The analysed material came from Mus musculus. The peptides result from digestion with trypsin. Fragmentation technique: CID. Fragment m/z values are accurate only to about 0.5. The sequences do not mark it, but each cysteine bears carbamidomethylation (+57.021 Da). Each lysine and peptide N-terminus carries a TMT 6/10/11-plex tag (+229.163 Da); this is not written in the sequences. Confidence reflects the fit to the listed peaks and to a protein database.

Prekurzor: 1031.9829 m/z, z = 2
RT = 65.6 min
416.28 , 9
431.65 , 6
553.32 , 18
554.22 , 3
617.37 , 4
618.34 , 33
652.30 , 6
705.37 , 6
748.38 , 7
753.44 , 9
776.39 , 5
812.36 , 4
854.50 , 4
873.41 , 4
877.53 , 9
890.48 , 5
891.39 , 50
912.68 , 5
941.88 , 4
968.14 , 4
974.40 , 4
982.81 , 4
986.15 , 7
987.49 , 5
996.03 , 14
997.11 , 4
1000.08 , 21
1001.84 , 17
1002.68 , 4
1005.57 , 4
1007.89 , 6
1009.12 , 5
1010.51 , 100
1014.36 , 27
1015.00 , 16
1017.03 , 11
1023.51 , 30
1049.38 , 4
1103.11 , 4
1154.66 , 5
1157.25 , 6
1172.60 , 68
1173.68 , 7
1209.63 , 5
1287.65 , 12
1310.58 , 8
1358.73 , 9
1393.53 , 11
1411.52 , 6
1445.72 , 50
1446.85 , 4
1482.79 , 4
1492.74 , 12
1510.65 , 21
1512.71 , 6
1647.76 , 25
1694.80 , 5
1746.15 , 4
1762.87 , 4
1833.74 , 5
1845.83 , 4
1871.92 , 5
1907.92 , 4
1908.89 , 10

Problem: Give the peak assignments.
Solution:
1172.60: y11
1445.72: y14
891.39: b7
618.34: b4
1014.36: y9
1647.76: y16
1510.65: b13
553.32: y5
1287.65: y12
1492.74: b13-H2O
1393.53: b12-H2O
1358.73: y13
416.28: b2
753.44: y7
1310.58: b11
748.38: a6
1173.68: y11 isotope
1411.52: b12
652.30: y6
705.37: b5
776.39: b6
1209.63: b10
1694.80: b15
1154.66: y11-H2O
1482.79: a13
854.50: y8
1446.85: y14 isotope
1762.87: y17
1049.38: b9
873.41: b7-H2O
554.22: y5 isotope

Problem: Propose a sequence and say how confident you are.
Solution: ADSDSADSACTTVPSPPR - very strong, 99%

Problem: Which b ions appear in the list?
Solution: b2, b4, b5, b6, b7, b9, b10, b11, b12, b13 and b15.

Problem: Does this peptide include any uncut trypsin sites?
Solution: None present.